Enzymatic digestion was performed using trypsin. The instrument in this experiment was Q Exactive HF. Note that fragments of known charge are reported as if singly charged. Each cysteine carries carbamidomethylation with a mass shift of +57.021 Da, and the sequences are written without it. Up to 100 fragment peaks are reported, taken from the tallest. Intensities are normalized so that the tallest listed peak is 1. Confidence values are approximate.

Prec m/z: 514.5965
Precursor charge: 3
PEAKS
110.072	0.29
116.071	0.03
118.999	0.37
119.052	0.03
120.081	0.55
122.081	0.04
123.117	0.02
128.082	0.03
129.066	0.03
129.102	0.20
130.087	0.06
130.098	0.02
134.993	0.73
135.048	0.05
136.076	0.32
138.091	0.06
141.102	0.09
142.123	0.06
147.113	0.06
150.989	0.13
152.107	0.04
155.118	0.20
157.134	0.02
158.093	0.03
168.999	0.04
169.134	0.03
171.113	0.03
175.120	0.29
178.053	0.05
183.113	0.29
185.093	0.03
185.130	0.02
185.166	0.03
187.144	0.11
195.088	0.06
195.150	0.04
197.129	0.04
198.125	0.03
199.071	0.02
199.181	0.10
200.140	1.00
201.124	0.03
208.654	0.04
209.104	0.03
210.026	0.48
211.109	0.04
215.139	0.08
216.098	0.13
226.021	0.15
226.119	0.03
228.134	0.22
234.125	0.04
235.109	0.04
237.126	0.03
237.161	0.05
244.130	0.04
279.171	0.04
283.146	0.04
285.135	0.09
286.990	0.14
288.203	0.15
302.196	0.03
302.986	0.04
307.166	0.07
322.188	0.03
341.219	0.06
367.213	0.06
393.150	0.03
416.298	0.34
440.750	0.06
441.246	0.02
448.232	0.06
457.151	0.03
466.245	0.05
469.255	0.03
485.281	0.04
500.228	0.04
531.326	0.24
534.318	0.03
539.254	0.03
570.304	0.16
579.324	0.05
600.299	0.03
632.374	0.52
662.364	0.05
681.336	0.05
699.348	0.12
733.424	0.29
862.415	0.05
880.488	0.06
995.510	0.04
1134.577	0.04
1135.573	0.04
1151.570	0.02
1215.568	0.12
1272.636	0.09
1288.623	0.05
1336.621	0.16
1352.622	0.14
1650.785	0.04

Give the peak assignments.
120.081 -> imm F | 136.076 -> imm Y | 175.120 -> y1 | 110.072 -> imm H | 570.304 -> y4 | 699.348 -> y5 | 448.232 -> b5-H2O | 862.415 -> y6 | 466.245 -> b5 | 579.324 -> b6 | 662.364 -> b7-H2O | 681.336 -> y5-H2O | 469.255 -> y3 | 158.093 -> y1-NH3 | 209.104 -> b2 | 322.188 -> y2

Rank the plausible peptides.
#1 AHGSILTYETFFR - 0.99

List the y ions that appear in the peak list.
y1, y2, y3, y4, y5 and y6.

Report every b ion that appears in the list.
b2, b5 and b6.

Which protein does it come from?
tRNA:m(4)X modification enzyme TRM13 (TRM13, Q12383, Saccharomyces cerevisiae), residues 372 to 384.